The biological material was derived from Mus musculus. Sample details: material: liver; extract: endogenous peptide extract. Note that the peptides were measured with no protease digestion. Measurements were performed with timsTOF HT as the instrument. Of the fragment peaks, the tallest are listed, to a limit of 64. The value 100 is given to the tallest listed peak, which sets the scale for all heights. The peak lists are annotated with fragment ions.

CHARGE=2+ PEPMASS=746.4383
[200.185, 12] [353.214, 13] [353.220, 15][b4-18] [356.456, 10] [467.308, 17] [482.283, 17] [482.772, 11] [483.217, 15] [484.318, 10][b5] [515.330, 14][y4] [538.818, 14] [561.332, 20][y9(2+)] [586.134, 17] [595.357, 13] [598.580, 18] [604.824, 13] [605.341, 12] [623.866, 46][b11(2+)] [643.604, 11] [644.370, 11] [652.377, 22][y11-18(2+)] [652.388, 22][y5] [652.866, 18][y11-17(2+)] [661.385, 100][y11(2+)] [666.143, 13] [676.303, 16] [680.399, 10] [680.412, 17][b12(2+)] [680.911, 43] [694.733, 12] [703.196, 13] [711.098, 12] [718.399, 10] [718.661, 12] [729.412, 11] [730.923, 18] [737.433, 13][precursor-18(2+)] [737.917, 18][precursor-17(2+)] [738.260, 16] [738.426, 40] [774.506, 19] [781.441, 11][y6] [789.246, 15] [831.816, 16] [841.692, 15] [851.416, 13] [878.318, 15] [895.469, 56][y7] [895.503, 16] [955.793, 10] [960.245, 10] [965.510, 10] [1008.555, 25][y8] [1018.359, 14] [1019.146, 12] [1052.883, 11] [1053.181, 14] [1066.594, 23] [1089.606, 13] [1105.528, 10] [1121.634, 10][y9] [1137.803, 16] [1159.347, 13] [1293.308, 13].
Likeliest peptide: GILSLINEHRILN (confident)
Modifications: none
Chemical formula: C66H114N20O19
Precursor mass error: +3.4 ppm
Matched intensity: 37%
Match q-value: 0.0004